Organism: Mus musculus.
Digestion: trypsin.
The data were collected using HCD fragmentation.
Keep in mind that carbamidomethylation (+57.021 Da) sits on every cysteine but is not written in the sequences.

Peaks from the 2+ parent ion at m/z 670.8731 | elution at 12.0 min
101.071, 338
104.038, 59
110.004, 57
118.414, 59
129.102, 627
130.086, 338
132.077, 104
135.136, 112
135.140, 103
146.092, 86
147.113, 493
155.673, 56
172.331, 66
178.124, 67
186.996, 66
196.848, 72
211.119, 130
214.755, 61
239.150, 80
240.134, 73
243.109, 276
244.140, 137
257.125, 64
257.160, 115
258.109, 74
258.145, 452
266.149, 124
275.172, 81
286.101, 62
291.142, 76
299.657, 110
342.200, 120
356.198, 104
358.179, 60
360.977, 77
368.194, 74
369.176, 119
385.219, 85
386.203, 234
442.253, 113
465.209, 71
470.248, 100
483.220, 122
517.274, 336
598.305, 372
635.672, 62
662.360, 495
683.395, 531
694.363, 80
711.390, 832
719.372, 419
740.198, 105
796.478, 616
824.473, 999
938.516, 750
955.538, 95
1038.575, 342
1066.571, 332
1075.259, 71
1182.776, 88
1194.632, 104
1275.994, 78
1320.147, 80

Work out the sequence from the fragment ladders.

Converting the precursor at m/z 670.8731 (2+) to neutral mass gives 1339.732 Da.

The y-ion series, read from the C-terminus, with a start of 19.018 (water plus a proton):
y1 147.113: +128.095 = K
y2 275.172: +128.059 = Q
y4 517.274: +242.102 = a gap that may be N + Q (this step gives no order)
Intact peptide (MH+) less the final y ion: 823.46 = a gap (residues unknown)

For the b series, read from the N-terminus and start from a proton (1.007):
b ion 470.248: +469.241 = a gap (residues unknown)
b ion 598.305: +128.057 = Q
b ion 711.390: +113.085 = L/I
b ion 824.473: +113.083 = L/I
b ion 938.516: +114.043 = N
b ion 1066.571: +128.055 = Q
b ion 1194.632: +128.061 = Q
From: last b ion; to: whole peptide (MH+ - H2O); difference: 128.10 = K

Putting the steps together: [469.241 Da]QLLNQQK. This is not a full sequence. L stands for leucine or isoleucine, which have the same mass.

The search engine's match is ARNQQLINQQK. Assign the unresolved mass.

469.241 Da is ARNQ, whose residues add up to 469.240.
Whole peptide: calculated 1339.732 Da, measured 1339.732.

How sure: 0.99
Fragment matches:
101.071 immonium Q
129.102 y1-H2O
130.086 y1-NH3
147.113 y1
211.119 b2-NH3
243.109 internal NQ
257.125 internal QQ
257.160 y2-H2O
258.145 y2-NH3
275.172 y2
291.142 b5-NH3(2+)
299.657 b5(2+)
356.198 b6(2+)
385.219 y3-H2O
386.203 y3-NH3
442.253 a4
470.248 b4
517.274 y4
598.305 b5
662.360 precursor-NH3(2+)
683.395 a6
694.363 b6-NH3
711.390 b6
796.478 a7
824.473 b7
938.516 b8
1038.575 a9
1066.571 b9
1194.632 b10